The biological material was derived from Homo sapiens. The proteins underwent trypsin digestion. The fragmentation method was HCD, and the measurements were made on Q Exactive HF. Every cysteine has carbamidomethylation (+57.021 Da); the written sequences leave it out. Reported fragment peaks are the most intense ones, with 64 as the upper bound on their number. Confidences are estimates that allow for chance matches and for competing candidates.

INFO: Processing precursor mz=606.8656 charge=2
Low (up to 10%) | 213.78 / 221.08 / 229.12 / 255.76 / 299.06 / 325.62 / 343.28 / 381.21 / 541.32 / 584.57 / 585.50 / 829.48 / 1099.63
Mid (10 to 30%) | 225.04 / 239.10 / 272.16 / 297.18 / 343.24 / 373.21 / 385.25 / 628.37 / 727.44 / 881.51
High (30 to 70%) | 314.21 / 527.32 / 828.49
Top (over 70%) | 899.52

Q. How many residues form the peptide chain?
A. Residue count: 11.

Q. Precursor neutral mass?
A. A neutral mass of 1211.717 Da follows from (m/z − 1.00728) × 2.

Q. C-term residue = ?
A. Lysine, i.e. K.

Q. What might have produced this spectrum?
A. LK(+72.02)ATVTPSPVK
How sure: good, 90%

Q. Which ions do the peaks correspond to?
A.
mz,ion
272.16,int. K(+72.02)A
297.18,b(2)-NH3
314.21,b(2)
343.24,y(3)
373.21,int. K(+72.02)AT
381.21,int. PSPV
385.25,b(3)
527.32,y(5)
541.32,y(10)-H2O++
628.37,y(6)
727.44,y(7)
828.49,y(8)
881.51,y(9)-H2O
899.52,y(9)
1099.63,y(10)

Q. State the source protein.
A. Nuclear ubiquitous casein and cyclin-dependent kinase substrate 1 (NUCKS1, Q9H1E3), residues 174 to 184.

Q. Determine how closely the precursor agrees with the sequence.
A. With a calculated m/z of 606.8635, the error comes to +3.4 ppm.

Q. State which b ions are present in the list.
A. b2 and b3.

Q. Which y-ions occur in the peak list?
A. y3, y5, y6, y7, y8, y9 and y10.